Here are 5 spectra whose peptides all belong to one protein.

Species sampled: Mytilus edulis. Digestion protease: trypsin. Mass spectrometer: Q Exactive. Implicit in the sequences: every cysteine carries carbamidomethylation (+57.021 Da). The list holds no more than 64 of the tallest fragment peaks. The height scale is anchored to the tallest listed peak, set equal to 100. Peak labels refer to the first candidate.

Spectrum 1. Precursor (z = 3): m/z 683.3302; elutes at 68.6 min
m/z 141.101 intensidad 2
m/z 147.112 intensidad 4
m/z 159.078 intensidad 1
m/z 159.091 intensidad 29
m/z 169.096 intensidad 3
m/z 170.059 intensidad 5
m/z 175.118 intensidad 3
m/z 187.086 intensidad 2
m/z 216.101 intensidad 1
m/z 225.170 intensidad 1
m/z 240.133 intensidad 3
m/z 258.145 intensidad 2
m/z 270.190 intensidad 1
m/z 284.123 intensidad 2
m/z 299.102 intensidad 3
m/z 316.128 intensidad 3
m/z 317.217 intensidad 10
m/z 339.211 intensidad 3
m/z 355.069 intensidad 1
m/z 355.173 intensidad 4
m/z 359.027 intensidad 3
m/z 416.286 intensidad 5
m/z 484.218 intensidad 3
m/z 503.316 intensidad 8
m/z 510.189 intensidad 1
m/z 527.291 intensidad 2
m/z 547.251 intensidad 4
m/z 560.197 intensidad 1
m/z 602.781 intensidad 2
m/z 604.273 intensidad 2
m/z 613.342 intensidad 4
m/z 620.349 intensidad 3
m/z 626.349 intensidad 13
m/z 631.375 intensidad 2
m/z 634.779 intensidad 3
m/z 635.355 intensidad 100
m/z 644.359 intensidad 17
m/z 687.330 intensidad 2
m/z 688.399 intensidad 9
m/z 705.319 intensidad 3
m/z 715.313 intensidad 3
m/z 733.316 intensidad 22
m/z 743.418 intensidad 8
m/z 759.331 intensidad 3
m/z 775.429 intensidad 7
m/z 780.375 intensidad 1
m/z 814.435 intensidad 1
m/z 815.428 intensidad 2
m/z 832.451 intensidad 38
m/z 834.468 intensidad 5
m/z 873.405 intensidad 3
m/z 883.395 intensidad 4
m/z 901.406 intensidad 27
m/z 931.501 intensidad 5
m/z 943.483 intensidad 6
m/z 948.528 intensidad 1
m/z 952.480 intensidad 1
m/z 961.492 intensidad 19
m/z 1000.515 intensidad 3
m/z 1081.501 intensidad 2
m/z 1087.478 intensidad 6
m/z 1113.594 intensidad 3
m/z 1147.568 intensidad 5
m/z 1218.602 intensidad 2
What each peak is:
y1+ +K 147.112
y3+ +GL 317.217
y4+ +V 416.286
y5+ +S 503.316
y6+ +Q 631.375
y7+ +G 688.399
y8+ +S 775.429
y9+ +G 832.451
y10+ +E 961.492
y11+ +W 1147.568
y12+ +A 1218.602
b2+ +KE 258.145
b5+ +SAM 547.251
b6+ +G 604.273
b7+ +E 733.316
b9+ +PA 901.406
b10+ +W 1087.478
y9-H2O+ 814.435
y9-NH3+ 815.428
y10-H2O+ 943.483
b2-H2O+ 240.133
b7-H2O+ 715.313
b9-H2O+ 883.395
a7+ 705.319
a9+ 873.405
int(PA-CO) 141.101
int(SA) 159.078
int(PA) 169.096
int(GEP) 284.123
int(WE) 316.128
int(PAW) 355.173
int(EPAW) 484.218
imm(W) 159.091
Ranking:
#1 KESAMGEPAWEGSGQSVGLK, 99%

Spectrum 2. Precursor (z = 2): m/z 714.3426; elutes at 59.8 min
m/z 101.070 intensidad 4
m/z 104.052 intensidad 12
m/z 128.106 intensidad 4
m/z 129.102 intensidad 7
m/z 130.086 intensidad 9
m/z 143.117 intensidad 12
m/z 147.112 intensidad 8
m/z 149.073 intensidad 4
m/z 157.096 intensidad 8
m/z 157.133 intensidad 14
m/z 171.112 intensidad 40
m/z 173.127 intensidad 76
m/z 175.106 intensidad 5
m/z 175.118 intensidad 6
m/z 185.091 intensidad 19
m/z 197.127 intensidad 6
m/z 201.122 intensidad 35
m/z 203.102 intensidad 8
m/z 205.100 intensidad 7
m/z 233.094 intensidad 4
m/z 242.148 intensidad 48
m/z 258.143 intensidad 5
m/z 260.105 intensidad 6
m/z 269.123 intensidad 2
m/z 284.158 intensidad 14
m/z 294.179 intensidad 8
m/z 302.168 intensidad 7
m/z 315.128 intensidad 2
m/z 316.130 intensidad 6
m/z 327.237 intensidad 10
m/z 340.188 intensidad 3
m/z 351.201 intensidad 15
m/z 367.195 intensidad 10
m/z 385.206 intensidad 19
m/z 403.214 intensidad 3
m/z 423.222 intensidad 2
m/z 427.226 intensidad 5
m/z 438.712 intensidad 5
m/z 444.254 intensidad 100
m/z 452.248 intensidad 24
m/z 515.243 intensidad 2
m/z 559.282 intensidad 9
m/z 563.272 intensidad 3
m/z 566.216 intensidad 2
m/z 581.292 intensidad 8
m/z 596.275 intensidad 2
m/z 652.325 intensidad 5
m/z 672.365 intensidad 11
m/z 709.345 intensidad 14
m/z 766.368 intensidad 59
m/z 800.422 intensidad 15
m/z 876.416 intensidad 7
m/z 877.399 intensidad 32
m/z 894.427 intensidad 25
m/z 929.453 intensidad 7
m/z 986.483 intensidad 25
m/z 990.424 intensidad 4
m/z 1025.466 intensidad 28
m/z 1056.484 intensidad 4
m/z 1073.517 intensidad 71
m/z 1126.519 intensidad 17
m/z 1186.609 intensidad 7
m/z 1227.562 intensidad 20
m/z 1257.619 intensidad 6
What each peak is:
y1+ +K 147.112
y2+ +F 294.179
y3+ +G 351.201
y4+ +T 452.248
y5+ +E 581.292
y6+ +A 652.325
y7+ +G 709.345
y8+ +G 766.368
y9+ +Q 894.427
y10+ +M 1025.466
y11+ +T 1126.519
y12+ +T 1227.562
b2+ +SI 201.122
b3+ +T 302.168
b4+ +T 403.214
y1-H2O+ 129.102
y1-NH3+ 130.086
y9-H2O+ 876.416
y9-NH3+ 877.399
y9-H2O++ 438.712
b3-H2O+ 284.158
b4-H2O+ 385.206
a2+ 173.127
int(TT-CO) 175.106
int(TT-H2O) 185.091
int(TT) 203.102
int(TM-CO) 205.100
int(TM) 233.094
int(MQ) 260.105
int(GGAE) 315.128
imm(Q) 101.070
imm(M) 104.052
Ranking:
#1 SITTMQGGAETGFK, 99%

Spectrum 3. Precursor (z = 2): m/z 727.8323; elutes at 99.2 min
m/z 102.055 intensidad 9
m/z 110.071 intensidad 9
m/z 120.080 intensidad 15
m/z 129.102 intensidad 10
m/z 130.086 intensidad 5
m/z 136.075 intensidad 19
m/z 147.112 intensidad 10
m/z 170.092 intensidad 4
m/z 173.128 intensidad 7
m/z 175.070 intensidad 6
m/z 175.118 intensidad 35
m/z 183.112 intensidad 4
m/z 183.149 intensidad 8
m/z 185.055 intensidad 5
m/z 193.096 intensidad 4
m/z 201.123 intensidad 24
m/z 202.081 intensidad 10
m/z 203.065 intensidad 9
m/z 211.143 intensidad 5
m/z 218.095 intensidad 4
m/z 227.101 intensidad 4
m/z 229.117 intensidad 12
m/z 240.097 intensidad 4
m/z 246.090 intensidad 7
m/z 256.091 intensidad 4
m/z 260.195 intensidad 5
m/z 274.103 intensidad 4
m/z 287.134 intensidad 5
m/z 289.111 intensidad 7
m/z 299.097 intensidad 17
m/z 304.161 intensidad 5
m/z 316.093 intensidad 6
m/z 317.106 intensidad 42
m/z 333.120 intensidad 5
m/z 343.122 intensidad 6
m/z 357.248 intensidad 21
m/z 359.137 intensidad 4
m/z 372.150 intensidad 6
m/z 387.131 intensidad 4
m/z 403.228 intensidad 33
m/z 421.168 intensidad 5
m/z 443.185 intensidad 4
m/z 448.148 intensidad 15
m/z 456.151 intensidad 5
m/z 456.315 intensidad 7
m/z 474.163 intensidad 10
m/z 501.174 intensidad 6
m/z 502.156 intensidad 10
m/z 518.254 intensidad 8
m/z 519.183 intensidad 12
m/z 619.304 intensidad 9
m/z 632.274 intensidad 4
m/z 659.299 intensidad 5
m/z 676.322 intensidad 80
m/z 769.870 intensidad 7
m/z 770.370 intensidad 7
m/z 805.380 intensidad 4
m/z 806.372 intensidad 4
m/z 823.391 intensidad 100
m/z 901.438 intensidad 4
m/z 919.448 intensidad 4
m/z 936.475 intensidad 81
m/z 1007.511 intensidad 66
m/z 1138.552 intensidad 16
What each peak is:
y1+ +R 175.118
y2+ +E 304.161
y3+ +V 403.228
y4+ +D 518.254
y5+ +T 619.304
y6+ +G 676.322
y7+ +F 823.391
y8+ +L 936.475
y9+ +A 1007.511
y10+ +M 1138.552
b2+ +DS 203.065
b3+ +N 317.106
b4+ +M 448.148
b5+ +A 519.183
b6+ +L 632.274
y2-NH3+ 287.134
y6-NH3+ 659.299
y7-H2O+ 805.380
y7-NH3+ 806.372
y8-NH3+ 919.448
b2-H2O+ 185.055
b3-H2O+ 299.097
b5-H2O+ 501.174
b5-NH3+ 502.156
a2+ 175.070
a3+ 289.111
int(VE-CO) 201.123
int(SN) 202.081
int(NM-CO) 218.095
int(VE) 229.117
int(NM) 246.090
int(GTD-H2O) 256.091
int(GTD) 274.103
int(SNM) 333.120
int(FGTD) 421.168
imm(E) 102.055
imm(F) 120.080
Ranking:
#1 DSNMALFGTDVER, 99%

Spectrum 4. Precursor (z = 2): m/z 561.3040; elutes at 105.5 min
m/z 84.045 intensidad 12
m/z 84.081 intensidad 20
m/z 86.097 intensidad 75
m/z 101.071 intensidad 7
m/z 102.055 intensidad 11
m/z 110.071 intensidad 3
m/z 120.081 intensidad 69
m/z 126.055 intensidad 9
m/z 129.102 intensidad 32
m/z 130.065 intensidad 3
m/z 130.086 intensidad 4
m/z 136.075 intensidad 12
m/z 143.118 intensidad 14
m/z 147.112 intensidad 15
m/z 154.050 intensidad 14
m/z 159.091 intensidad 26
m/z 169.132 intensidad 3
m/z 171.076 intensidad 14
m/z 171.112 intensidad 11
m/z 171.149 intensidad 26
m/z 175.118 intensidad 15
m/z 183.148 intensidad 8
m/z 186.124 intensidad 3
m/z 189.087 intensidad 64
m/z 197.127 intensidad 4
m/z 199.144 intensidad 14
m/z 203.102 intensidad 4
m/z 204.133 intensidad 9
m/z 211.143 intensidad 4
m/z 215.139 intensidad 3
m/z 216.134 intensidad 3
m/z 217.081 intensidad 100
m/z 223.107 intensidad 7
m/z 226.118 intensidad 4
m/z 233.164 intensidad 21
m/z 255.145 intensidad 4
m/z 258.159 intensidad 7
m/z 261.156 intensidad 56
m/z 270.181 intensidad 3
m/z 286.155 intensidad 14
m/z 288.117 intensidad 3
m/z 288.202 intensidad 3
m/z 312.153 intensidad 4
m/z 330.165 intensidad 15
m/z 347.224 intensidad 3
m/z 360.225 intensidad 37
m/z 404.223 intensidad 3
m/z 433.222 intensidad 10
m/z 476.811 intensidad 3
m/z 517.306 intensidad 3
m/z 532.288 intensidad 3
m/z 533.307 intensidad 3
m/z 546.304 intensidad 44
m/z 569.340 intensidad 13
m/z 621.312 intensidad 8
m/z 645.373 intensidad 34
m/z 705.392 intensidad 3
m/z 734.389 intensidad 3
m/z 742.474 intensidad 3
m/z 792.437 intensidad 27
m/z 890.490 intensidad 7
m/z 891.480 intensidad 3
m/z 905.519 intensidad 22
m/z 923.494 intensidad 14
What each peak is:
y1+ +K 147.112
y2+ +G 204.133
y3+ +G 261.156
y4+ +V 360.225
y5+ +W 546.304
y6+ +V 645.373
y7+ +F 792.437
y8+ +L 905.519
b2+ +SE 217.081
b3+ +L 330.165
y1-H2O+ 129.102
y1-NH3+ 130.086
y2-H2O+ 186.124
b3-H2O+ 312.153
a2+ 189.087
int(VW-CO) 258.159
int(VW) 286.155
int(FVW) 433.222
int(FVWV) 532.288
imm(E-H2O) 84.045
imm(K-NH3) 84.081
imm(L/I) 86.097
imm(E) 102.055
imm(F) 120.081
imm(W) 159.091
Ranking:
#1 SELFVWVGGK, 99%

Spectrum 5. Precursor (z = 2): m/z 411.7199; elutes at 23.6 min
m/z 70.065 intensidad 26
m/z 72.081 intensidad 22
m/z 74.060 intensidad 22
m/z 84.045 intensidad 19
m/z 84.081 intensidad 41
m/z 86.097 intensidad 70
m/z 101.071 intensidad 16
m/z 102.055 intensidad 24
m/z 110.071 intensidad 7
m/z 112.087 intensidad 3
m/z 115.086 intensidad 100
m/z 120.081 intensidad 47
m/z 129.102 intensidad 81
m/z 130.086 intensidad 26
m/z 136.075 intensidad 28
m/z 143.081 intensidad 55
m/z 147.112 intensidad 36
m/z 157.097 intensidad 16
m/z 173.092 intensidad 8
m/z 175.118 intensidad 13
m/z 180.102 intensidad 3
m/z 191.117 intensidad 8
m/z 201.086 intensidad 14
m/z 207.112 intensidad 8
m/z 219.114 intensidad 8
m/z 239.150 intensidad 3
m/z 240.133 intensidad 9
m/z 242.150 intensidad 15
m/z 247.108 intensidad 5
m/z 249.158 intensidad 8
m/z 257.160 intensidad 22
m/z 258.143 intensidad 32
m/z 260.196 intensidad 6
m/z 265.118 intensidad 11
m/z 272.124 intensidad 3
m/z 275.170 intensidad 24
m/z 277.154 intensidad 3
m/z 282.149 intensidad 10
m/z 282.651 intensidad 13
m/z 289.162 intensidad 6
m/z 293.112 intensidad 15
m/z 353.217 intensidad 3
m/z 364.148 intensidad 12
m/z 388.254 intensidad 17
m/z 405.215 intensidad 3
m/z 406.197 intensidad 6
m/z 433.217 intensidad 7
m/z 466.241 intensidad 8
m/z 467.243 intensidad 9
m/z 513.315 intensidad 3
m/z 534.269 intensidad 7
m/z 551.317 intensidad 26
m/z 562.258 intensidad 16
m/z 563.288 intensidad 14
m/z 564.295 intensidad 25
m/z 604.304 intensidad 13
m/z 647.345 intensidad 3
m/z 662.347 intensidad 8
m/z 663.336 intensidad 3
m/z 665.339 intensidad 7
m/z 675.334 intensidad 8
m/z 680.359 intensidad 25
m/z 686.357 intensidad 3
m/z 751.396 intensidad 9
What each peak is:
y1+ +K 147.112
y2+ +Q 275.170
y3+ +L 388.254
y4+ +Y 551.317
y5+ +E 680.359
y6+ +A 751.396
b2+ +AA 143.081
b3+ +E 272.124
y1-H2O+ 129.102
y1-NH3+ 130.086
y2-H2O+ 257.160
y2-NH3+ 258.143
y5-H2O+ 662.347
y5-NH3+ 663.336
a2+ 115.086
int(AE-CO) 173.092
int(AE) 201.086
int(LQ) 242.150
int(YL-CO) 249.158
int(EY-CO) 265.118
int(YL) 277.154
int(EY) 293.112
int(AEY) 364.148
int(YLQ) 405.215
int(EYL) 406.197
imm(E-H2O) 84.045
imm(K-NH3) 84.081
imm(L/I) 86.097
imm(Q) 101.071
imm(E) 102.055
imm(Y) 136.075
Ranking:
#1 AAEYLQK, 99%

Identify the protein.
Actin-modulator (MEDL_13851, A0A8S3QXW2).

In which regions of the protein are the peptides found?
DSNMALFGTDVER (14-26), KESAMGEPAWEGSGQSVGLK (30-49), SITTMQGGAETGFK (145-158), AAEYLQK (257-263), SELFVWVGGK (350-359).

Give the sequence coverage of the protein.
64 of 404 residues covered (16%).